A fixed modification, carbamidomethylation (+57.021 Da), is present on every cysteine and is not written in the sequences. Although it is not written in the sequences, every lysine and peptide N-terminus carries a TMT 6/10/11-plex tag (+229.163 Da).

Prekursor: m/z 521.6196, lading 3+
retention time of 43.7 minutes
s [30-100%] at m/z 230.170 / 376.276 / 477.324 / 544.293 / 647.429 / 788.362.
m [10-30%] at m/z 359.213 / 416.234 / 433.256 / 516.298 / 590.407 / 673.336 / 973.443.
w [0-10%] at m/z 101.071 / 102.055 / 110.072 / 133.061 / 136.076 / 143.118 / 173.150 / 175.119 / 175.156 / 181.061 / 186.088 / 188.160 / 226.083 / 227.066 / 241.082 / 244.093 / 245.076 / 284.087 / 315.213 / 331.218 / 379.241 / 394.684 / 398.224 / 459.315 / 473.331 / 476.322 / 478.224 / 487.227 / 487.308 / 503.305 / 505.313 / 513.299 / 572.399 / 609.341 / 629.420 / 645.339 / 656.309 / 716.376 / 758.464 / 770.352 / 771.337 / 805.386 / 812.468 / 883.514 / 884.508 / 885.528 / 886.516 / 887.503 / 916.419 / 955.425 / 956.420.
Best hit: EGQEDQGLTK - almost certain, 99%
PTMs: only the fixed ones | Calculated monoisotopic mass: 1561.8353 Da | Intensity explained: 79% | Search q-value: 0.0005 | Measured neutral mass: 1561.837 Da | Stretches of unproven order: none
Identified fragments:
376.276 → y1
477.324 → y2
590.407 → y3
647.429 → y4
359.213 → b1
416.234 → b2
544.293 → b3
673.336 → b4
788.362 → b5
916.419 → b6
973.443 → b7
459.315 → y2-H2O
572.399 → y3-H2O
629.420 → y4-H2O
315.213 → y4-H2O²⁺
758.464 → y5-NH3
379.241 → y5-H2O²⁺
398.224 → b2-H2O
656.309 → b4-NH3
770.352 → b5-H2O
771.337 → b5-NH3
955.425 → b7-H2O
956.420 → b7-NH3
331.218 → a1
516.298 → a3
645.339 → a4
186.088 → internal GQ
227.066 → internal ED-H2O
244.093 → internal DQ
245.076 → internal ED
101.071 → imm. Q
102.055 → imm. E
230.170 → whole tag

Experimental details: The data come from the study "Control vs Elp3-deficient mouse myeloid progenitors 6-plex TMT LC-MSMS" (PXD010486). Origin (species): Mus musculus. Recorded for this sample: material: bone marrow myeloid progenitor cells (Lineage- Sca1- Kit+); genotypes mixed: control (Elp3 floxed) and Elp3-deficient (Elp3 floxed vav-iCre), 3 each. The proteins were cleaved with trypsin. Instrument: Q Exactive.